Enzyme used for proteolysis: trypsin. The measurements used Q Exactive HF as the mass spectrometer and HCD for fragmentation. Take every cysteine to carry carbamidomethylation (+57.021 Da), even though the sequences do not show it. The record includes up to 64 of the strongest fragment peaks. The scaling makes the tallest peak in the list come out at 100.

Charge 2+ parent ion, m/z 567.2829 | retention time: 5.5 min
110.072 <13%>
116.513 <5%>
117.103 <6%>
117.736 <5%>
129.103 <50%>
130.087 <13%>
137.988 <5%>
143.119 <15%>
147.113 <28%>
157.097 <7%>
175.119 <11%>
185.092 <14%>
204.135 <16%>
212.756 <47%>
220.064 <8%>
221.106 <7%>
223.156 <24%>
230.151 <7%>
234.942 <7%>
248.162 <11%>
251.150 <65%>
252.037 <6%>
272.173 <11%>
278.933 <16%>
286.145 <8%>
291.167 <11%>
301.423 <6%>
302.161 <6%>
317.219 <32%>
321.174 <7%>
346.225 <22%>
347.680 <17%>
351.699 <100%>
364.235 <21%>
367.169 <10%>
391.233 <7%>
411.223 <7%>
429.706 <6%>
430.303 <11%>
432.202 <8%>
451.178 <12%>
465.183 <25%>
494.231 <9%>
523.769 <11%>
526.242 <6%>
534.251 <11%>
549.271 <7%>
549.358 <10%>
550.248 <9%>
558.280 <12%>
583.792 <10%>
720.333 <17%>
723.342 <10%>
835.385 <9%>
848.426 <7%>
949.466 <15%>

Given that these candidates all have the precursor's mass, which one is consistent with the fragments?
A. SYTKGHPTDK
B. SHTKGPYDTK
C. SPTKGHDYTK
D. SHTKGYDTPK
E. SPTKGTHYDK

Best fit: C
Match counts for b and y ions: 3 for A, 5 for B, 11 for C, 3 for D and 7 for E.

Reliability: near certain
Peak identities: {"imm(H)": 110.07, "y(1)-H2O": 129.10, "y(1)-NH3": 130.09, "y(1)": 147.11, "a(2)": 157.10, "b(2)": 185.09, "y(2)-H2O": 230.15, "y(2)": 248.16, "y(3)": 411.22, "b(9) 2+": 494.23, "y(9) 2+": 523.77, "y(4)": 526.24, "prec-H2O 2+": 558.28, "y(6)": 720.33, "b(7)": 723.34, "y(7)": 848.43, "y(8)": 949.47}